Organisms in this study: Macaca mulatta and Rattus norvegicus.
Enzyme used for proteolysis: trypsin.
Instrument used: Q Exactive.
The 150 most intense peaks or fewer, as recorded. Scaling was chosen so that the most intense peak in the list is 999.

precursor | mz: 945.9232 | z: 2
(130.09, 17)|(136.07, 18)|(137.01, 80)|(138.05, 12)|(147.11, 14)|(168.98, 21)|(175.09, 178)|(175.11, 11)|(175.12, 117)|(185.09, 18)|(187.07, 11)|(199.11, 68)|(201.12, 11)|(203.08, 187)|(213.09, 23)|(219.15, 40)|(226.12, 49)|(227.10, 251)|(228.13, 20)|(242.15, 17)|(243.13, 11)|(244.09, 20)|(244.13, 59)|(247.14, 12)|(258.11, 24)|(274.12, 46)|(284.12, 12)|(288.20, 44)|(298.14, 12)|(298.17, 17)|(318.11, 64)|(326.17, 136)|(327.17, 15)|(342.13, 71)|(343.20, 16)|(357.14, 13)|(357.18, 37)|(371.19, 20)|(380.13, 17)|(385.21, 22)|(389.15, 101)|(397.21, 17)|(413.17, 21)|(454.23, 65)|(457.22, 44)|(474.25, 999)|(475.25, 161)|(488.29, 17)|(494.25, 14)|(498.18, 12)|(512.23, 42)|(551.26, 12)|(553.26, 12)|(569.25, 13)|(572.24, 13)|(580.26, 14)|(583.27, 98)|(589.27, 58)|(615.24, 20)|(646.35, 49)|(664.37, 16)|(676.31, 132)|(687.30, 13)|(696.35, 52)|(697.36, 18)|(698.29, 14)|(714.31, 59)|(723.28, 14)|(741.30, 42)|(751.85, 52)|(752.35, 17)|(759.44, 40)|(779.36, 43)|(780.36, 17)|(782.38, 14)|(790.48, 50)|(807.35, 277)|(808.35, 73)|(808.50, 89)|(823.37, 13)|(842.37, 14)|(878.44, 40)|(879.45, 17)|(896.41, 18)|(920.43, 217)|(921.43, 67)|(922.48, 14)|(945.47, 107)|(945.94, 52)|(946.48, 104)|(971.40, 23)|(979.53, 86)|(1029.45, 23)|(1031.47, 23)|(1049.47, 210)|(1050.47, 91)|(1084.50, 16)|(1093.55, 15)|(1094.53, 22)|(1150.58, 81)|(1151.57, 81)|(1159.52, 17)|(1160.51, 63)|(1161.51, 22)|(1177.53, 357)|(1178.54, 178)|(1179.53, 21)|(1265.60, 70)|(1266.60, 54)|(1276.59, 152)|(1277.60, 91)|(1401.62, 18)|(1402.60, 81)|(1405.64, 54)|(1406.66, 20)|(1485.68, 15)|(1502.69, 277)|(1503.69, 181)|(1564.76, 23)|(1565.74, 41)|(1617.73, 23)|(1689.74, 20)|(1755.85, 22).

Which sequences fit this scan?
AMADPEVQQ[Deamidated]IMSDPAMR (confident, 99%)

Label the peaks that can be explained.
mz,ion
175.09,a2
175.12,y1
185.09,internal DP-CO
187.07,internal AD
199.11,internal PE-CO
203.08,b2
213.09,internal DP
227.10,internal PE
228.13,internal VQ
243.13,internal Q[Deamidated]I
258.11,internal QQ[Deamidated]
274.12,b3
284.12,internal ADP
318.11,internal MAD
326.17,internal PEV
342.13,internal DPE
357.18,internal EVQ
371.19,internal QQ[Deamidated]I
389.15,b4
413.17,internal ADPE
454.23,internal PEVQ
457.22,y4-NH3
474.25,y4
475.25,y4 iso1
572.24,y5-NH3
580.26,y10-H2O^2+
583.27,internal PEVQQ[Deamidated]
589.27,y5
615.24,b6
676.31,y6
696.35,internal PEVQQ[Deamidated]I
714.31,b7
751.85,y13^2+
752.35,y13^2+ iso1
807.35,y7
808.35,y7 iso1
842.37,b8
920.43,y8
921.43,y8 iso1
971.40,b9
1031.47,y9-H2O
1049.47,y9
1050.47,y9 iso1
1084.50,b10
1159.52,y10-H2O
1160.51,y10-NH3
1161.51,y10-NH3 iso1
1177.53,y10
1178.54,y10 iso1
1179.53,y10 iso2
1276.59,y11
1277.60,y11 iso1
1405.64,y12
1485.68,y13-NH3
1502.69,y13
1503.69,y13 iso1
1617.73,y14

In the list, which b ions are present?
b2, b3, b4, b6, b7, b8, b9 and b10.

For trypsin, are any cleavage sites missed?
No.

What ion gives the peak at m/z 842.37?
The ion b8 gives the peak at m/z 842.37; it corresponds to the first 8 residues (AMADPEVQ), charge 1+.

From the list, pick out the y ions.
y1, y4, y5, y6, y7, y8, y9, y10, y11, y12, y13 and y14.